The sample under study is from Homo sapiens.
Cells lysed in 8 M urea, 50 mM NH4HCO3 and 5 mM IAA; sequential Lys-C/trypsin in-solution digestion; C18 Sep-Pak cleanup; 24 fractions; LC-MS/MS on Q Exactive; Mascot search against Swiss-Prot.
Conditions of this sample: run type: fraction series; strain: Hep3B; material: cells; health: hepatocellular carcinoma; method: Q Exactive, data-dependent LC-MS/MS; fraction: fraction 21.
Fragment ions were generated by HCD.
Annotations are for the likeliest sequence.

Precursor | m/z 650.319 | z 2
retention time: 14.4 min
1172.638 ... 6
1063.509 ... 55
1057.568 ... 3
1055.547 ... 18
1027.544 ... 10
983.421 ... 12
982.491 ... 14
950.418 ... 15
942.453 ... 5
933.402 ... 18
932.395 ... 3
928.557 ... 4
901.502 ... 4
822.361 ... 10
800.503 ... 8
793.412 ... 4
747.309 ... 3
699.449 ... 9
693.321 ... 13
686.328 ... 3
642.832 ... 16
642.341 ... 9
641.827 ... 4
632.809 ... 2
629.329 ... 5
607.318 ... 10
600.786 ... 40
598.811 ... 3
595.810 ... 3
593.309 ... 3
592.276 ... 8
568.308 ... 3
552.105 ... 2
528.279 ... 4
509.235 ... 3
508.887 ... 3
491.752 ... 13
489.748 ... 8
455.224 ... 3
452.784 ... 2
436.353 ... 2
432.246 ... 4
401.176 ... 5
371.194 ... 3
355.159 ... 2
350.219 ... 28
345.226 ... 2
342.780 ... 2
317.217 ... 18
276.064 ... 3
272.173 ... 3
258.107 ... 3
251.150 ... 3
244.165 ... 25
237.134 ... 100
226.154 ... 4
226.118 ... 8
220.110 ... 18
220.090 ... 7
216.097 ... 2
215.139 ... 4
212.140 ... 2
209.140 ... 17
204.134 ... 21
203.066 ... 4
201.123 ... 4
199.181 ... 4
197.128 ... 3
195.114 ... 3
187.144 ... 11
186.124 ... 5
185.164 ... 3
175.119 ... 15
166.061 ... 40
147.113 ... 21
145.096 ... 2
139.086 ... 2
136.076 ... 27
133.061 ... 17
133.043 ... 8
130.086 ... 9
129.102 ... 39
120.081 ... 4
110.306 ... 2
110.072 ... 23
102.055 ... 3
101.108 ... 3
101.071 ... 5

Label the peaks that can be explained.
147.113 y1 +K, 204.134 y2 +G, 317.217 y3 +L, 432.246 y4 +D, 592.276 y5 +C[Carbamidomethyl], 693.321 y6 +T, 822.361 y7 +E, 950.418 y8 +Q, 1063.509 y9 +L, 600.786 y10²⁺ +H, 237.134 b2 +VH, 350.219 b3 +L, 607.318 b5 +QE, 983.421 b8 +TC[Carbamidomethyl]D, 129.102 y1-H2O, 130.086 y1-NH3, 186.124 y2-H2O, 933.402 y8-NH3, 209.140 a2, 251.150 int HL, 258.107 int QE, 276.064 int C[Carbamidomethyl]D, 371.194 int LQE, 101.071 Imm-Q, 101.108 Imm-K, 102.055 Imm-E, 110.072 Imm-H, 133.043 Imm-C(cam)

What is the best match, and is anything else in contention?
  VHLQETC[Carbamidomethyl]DLGK (prob. 99%)